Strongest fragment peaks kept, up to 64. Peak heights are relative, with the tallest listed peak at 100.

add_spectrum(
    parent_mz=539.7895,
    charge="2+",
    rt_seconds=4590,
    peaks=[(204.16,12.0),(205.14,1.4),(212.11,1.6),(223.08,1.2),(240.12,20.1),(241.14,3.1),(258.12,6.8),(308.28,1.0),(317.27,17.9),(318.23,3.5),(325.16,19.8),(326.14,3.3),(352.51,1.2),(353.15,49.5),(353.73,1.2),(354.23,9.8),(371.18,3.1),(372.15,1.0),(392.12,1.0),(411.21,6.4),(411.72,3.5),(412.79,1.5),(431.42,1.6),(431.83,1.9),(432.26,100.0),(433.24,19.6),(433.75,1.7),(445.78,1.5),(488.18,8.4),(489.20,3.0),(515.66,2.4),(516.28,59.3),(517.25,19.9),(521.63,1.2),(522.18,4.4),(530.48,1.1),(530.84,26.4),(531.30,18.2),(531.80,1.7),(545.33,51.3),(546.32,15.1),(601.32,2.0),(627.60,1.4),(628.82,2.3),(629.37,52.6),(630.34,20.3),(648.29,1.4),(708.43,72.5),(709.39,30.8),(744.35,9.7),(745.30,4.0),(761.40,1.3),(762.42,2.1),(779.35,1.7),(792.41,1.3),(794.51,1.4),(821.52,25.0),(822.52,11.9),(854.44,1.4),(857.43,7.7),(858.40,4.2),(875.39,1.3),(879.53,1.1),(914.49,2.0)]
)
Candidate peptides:
1. EQIYLDLGK 99%
Theoretical neutral mass: 1077.5706 Da
Explained intensity: 78%
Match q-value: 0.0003
Species: Prymnesium parvum
Residues the ladder does not order: E1-Q2, G8-K9
Assignments: 432.26: y4; 708.43: y6; 516.28: b4-18; 629.37: b5-18; 545.33: y5; 353.15: b3-18; 709.39: y6+i; 530.84: prec-18^2; 821.52: y7; 240.12: b2-18; 433.24: y4+i; 317.27: y3; 546.32: y5+i; 204.16: y2; 822.52: y7+i; 744.35: b6-18; 857.43: b7-18; 258.12: b2; 411.21: y7^2; 371.18: b3; 762.42: b6; 372.15: b3+i

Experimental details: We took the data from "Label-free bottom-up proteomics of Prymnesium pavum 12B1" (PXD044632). Derived from Prymnesium parvum. Digestion: trypsin. Precursors were fragmented using CID; instrument: Orbitrap Fusion. Fragments were measured at unit resolution, so match them within 0.5 m/z.